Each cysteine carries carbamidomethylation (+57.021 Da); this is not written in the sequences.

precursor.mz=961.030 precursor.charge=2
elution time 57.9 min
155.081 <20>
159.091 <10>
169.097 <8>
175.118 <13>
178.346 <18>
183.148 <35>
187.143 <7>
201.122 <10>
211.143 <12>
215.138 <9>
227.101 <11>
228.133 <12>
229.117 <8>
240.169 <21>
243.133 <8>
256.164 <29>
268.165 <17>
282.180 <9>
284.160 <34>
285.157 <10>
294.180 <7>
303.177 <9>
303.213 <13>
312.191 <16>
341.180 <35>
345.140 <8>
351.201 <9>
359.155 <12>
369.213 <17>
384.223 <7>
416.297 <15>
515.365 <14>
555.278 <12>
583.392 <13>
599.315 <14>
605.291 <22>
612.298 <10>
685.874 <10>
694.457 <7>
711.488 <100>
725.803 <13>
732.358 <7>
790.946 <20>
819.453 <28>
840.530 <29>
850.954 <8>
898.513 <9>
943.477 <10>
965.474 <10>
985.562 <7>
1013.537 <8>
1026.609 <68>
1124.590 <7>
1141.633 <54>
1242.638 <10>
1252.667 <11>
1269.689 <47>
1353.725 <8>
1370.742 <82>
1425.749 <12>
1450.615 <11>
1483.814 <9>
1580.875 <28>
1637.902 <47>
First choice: [Acetyl]-AGIGPITQDWEPVVIRK (99%)
Theoretical neutral mass: 1920.0469 Da | Share of listed intensity explained: 74% | Neutral mass: 1920.045 Da
Identified fragments:
155.081 <20> int. GP
159.091 <10> W immonium
169.097 <8> n/a
175.118 <13> n/a
178.346 <18> n/a
183.148 <35> int. PI-28
187.143 <7> int. IT-28
201.122 <10> n/a
211.143 <12> int. PI
215.138 <9> int. IT
227.101 <11> int. EP
228.133 <12> int. GIG
229.117 <8> n/a
240.169 <21> n/a
243.133 <8> n/a
256.164 <29> a3
268.165 <17> int. IGP
282.180 <9> n/a
284.160 <34> b3
285.157 <10> n/a
294.180 <7> int. PIT-18
303.177 <9> n/a
303.213 <13> y2
312.191 <16> int. PIT
341.180 <35> b4
345.140 <8> int. TQD
351.201 <9> n/a
359.155 <12> n/a
369.213 <17> int. GPIT
384.223 <7> n/a
416.297 <15> y3
515.365 <14> y4
555.278 <12> int. PITQD
583.392 <13> n/a
599.315 <14> n/a
605.291 <22> n/a
612.298 <10> n/a
685.874 <10> y11^2+
694.457 <7> y6-17
711.488 <100> y6
725.803 <13> n/a
732.358 <7> n/a
790.946 <20> y13^2+
819.453 <28> y14^2+
840.530 <29> y7
850.954 <8> n/a
898.513 <9> n/a
943.477 <10> n/a
965.474 <10> n/a
985.562 <7> n/a
1013.537 <8> n/a
1026.609 <68> y8
1124.590 <7> n/a
1141.633 <54> y9
1242.638 <10> n/a
1252.667 <11> y10-17
1269.689 <47> y10
1353.725 <8> y11-17
1370.742 <82> y11
1425.749 <12> n/a
1450.615 <11> n/a
1483.814 <9> y12
1580.875 <28> y13
1637.902 <47> y14

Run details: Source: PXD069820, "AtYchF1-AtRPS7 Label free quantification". Derived from Arabidopsis thaliana. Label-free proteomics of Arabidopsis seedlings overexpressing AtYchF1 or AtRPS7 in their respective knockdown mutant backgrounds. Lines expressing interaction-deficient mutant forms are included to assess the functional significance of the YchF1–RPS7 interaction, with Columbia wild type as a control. Sample details: material: whole seedlings; time: 11 days old. The proteins had been digested by trypsin. Measured on Orbitrap Fusion Lumos (HCD).